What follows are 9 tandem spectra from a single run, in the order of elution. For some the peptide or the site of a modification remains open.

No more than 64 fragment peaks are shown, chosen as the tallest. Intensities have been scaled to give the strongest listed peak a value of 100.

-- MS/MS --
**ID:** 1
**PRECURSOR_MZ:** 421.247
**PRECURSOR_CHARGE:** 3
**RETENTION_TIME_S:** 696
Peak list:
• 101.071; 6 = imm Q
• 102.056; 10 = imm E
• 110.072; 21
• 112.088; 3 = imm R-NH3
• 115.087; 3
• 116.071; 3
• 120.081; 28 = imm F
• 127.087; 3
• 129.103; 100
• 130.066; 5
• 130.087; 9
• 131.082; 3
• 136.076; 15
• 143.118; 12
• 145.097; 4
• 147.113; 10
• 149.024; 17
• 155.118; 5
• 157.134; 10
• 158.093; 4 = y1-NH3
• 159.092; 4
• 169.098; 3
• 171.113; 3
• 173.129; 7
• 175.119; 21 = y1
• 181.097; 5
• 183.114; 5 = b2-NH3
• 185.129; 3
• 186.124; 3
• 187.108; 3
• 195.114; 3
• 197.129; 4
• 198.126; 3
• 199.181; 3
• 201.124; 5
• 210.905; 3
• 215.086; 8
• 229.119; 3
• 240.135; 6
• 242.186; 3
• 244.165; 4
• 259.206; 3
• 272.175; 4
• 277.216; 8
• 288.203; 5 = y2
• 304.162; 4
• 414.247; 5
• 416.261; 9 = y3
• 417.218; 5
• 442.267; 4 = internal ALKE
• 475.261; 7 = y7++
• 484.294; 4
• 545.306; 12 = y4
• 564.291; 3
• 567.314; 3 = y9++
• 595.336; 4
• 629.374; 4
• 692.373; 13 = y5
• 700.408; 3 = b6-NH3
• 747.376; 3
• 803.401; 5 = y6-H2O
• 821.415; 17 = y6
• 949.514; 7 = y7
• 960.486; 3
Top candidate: KALKEFEQLR
Posterior probability: 0.99

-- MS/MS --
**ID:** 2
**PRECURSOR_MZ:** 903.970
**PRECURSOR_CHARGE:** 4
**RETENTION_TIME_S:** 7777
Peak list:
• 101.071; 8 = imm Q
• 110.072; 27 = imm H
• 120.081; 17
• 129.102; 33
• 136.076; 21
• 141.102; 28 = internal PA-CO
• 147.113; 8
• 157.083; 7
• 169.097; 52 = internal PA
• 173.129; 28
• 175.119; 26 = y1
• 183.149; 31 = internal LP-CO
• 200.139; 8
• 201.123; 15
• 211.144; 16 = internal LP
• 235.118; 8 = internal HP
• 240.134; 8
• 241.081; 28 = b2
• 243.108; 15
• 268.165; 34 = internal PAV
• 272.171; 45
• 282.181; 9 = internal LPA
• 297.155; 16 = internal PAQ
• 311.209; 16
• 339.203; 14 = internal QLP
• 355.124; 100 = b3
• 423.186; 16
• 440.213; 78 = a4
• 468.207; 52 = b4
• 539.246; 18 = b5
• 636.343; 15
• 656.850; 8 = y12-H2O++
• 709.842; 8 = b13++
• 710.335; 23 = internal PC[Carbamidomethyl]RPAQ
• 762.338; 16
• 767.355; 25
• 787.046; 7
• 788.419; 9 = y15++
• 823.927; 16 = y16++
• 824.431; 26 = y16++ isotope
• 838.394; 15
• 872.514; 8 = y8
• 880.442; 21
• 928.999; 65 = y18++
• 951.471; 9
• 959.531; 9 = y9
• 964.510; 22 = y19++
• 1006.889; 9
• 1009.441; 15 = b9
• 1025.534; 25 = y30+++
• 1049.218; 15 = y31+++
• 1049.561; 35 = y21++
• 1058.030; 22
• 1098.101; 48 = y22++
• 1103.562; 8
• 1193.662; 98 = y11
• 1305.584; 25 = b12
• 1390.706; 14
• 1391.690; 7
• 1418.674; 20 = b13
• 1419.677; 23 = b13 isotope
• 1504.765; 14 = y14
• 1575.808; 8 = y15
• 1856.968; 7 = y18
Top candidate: [Gln->pyro-Glu]-QENIAGPC[Carbamidomethyl]RPAQLPAVAPIAASSHPHSSVITSPLR
Posterior probability: 0.90

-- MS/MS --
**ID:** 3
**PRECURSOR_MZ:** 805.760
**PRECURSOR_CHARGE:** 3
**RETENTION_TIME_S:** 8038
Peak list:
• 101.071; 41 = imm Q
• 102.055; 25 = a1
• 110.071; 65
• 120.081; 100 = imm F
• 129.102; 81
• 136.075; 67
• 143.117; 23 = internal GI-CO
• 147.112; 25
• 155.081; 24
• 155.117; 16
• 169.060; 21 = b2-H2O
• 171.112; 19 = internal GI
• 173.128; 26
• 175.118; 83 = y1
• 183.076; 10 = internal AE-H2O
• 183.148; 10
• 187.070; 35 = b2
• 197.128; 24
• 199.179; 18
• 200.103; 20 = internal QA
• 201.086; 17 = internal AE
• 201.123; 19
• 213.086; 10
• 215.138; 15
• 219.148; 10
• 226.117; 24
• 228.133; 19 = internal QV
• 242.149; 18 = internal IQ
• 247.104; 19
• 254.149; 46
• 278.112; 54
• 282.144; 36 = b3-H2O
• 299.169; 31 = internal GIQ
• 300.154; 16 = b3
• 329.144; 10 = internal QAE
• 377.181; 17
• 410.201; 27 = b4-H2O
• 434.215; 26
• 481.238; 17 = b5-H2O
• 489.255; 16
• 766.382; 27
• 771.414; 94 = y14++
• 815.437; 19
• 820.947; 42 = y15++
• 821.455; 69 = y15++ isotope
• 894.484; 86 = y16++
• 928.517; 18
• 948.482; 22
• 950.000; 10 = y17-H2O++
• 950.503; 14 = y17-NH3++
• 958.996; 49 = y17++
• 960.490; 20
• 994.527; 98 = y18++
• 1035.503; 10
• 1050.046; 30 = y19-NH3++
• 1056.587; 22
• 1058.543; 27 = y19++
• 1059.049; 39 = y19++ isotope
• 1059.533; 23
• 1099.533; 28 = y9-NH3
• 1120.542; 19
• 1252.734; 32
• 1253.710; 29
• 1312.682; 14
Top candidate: EGIQAEFVGGVLVC[Carbamidomethyl]NNQVAVRR
Posterior probability: 0.90

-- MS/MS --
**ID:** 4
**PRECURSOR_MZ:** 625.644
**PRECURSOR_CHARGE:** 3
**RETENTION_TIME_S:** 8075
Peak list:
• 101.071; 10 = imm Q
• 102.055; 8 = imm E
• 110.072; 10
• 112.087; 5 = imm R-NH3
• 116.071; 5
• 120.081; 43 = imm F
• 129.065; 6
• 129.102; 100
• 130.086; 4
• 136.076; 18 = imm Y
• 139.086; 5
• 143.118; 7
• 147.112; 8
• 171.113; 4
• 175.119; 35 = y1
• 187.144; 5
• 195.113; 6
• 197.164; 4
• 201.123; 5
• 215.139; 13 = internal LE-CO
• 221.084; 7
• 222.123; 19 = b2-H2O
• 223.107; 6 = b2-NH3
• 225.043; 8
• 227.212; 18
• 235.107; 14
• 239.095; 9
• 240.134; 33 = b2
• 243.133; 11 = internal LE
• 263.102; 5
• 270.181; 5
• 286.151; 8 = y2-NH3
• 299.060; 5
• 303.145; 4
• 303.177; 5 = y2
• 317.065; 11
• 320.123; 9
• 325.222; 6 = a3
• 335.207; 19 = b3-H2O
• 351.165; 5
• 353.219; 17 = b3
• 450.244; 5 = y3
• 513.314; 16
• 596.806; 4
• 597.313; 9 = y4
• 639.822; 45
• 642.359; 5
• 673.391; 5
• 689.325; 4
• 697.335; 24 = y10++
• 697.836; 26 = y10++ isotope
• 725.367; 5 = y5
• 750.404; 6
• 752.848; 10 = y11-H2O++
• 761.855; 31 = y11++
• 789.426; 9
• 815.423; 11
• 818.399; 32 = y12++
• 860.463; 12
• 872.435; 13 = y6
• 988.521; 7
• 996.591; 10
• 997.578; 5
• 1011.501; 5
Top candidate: [Gln->pyro-Glu]-QKLEDSYRFQFFQR
Posterior probability: 0.99
Likely co-fragmented peptide: DFGAAFEPLQR/2 at m/z 625.81, with 263.102 is b2, 320.123 is b3, 513.314 is y4, 642.359 is y5, 789.426 is y6, 860.463 is y7, 988.521 is y9

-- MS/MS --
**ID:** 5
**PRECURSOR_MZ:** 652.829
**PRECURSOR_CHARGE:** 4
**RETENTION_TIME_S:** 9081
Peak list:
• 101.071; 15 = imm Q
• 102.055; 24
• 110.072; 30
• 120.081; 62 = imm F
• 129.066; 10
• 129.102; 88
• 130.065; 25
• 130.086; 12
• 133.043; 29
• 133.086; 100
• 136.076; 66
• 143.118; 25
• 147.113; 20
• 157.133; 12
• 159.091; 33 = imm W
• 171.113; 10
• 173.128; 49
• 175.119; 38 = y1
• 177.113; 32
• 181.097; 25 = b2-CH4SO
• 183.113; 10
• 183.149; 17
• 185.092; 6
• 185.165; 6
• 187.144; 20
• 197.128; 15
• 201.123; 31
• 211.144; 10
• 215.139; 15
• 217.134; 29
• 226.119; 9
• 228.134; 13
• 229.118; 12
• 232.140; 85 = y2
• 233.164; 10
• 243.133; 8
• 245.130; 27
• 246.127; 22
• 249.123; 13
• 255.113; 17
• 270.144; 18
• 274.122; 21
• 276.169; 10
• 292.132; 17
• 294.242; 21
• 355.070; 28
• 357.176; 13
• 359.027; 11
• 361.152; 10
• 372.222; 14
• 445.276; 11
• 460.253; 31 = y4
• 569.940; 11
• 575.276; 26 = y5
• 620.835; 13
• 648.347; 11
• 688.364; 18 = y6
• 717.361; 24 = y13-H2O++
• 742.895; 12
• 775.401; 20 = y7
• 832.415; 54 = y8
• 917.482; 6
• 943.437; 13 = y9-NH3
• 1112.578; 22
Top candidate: M[Oxidation]PFAWAARPIFKDTQGSLDLDGR
Posterior probability: 0.90

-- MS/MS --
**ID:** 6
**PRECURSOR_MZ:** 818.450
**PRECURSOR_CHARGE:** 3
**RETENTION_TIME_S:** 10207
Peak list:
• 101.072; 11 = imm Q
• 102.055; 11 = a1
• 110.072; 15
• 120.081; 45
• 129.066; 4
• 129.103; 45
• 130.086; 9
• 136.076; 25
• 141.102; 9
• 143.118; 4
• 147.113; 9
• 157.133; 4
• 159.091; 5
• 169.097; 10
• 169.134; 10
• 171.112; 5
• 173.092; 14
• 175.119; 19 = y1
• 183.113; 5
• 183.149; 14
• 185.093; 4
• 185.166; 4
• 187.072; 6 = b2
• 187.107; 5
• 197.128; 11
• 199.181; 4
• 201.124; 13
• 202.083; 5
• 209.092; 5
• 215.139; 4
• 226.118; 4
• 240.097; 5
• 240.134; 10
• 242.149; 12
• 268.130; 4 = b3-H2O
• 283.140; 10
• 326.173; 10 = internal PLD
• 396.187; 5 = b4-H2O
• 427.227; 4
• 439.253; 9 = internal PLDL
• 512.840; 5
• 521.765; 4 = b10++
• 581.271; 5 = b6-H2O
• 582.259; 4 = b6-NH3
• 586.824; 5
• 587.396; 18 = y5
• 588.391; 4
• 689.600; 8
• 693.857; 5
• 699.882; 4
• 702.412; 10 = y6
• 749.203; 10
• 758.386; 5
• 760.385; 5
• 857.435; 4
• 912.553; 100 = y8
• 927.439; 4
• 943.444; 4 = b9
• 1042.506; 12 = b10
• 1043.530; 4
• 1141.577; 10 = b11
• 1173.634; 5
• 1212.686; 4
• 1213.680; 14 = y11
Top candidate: EGVQNAKTDVVVN[Deamidated]SVPLDLVLSR
Posterior probability: 0.80
Runners-up: EGVQNAKTDVVVNSVPLDLVLSR selected as M+1 (prob. 0.05)

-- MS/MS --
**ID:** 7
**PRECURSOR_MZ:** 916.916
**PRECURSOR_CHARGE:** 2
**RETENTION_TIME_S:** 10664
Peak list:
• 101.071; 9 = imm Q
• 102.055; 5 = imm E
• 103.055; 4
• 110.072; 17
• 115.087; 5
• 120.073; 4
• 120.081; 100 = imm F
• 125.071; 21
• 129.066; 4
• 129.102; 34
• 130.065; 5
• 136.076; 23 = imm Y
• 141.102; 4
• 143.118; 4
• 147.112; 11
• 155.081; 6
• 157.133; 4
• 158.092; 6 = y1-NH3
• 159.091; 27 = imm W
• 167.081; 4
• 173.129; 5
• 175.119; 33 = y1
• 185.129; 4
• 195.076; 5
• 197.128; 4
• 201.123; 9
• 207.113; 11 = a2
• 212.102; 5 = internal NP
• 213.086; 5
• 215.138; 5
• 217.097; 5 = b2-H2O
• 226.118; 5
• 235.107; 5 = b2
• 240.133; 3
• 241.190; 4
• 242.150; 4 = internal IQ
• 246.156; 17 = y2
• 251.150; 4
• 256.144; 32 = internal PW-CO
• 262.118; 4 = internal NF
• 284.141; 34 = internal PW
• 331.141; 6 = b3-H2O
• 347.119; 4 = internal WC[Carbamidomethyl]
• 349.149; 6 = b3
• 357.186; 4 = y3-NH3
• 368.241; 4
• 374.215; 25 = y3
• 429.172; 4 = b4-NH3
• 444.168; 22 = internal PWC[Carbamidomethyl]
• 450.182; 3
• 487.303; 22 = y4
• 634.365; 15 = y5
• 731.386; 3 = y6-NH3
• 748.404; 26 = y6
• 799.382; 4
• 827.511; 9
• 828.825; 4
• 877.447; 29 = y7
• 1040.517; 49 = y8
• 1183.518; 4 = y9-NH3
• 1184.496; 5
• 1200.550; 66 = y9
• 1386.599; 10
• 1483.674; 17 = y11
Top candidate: FSNPWC[Carbamidomethyl]YENFIQAR selected as M+1
Posterior probability: 0.90

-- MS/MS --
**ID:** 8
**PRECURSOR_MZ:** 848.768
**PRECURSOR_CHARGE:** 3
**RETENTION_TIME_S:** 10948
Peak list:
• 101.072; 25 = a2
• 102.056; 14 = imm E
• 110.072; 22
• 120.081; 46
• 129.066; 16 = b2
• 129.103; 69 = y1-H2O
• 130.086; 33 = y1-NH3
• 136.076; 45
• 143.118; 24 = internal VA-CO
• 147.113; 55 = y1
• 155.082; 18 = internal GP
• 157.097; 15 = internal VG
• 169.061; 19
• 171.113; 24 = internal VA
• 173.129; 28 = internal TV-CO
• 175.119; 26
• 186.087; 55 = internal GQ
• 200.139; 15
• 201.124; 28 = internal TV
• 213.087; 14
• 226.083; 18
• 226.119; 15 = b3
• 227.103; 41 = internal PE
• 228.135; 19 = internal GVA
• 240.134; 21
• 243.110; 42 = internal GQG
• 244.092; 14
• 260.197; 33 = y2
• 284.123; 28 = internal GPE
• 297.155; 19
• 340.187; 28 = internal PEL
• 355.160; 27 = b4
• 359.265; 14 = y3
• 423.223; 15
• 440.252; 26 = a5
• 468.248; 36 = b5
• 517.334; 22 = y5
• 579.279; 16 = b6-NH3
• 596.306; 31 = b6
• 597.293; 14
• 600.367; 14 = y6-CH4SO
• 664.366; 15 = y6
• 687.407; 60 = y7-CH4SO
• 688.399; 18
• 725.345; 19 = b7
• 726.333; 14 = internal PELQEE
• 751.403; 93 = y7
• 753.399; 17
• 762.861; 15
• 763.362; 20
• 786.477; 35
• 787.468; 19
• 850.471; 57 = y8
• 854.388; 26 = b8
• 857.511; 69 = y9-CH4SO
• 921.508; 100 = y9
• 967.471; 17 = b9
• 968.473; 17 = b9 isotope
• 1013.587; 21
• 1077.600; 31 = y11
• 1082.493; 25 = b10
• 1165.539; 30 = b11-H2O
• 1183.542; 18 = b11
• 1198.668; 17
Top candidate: AGPELQEELDTVGQGVAVSM[Oxidation]GTVLK
Posterior probability: 0.99

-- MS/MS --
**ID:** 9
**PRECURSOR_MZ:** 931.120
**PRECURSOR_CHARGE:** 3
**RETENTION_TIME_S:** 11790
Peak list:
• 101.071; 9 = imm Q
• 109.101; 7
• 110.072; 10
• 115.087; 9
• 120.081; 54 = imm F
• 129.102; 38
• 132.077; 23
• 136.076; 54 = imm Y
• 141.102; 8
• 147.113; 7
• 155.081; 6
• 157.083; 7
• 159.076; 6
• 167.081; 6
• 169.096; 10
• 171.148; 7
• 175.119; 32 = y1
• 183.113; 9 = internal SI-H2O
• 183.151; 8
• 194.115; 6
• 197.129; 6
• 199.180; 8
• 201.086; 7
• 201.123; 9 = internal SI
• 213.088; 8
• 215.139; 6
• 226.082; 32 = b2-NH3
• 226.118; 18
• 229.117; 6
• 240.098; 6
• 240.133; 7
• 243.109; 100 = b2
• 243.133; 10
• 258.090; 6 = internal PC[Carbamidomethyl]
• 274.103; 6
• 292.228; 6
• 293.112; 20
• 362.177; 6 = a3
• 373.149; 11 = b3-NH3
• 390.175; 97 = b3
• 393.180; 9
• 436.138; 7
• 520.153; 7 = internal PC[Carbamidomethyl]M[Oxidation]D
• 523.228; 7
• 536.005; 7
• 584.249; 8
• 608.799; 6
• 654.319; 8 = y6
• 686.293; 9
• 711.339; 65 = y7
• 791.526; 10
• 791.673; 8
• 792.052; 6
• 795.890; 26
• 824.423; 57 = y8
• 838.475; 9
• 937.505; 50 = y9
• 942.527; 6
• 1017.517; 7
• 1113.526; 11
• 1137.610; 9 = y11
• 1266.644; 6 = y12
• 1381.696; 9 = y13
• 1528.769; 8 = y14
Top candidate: NQFIPC[Carbamidomethyl]M[Oxidation]DKLFDESILIGSGYTAR
Posterior probability: 0.90

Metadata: organism=Homo sapiens. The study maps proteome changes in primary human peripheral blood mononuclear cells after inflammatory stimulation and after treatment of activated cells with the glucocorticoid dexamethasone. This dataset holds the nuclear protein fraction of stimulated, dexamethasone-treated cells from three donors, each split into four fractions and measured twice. The sample: material: peripheral blood mononuclear cells; treatment: inflammatory stimulation plus dexamethasone; extract: nuclear proteins; method: Q Exactive LC-MS/MS. The protein sample was treated with trypsin for digestion. The data were collected using HCD fragmentation.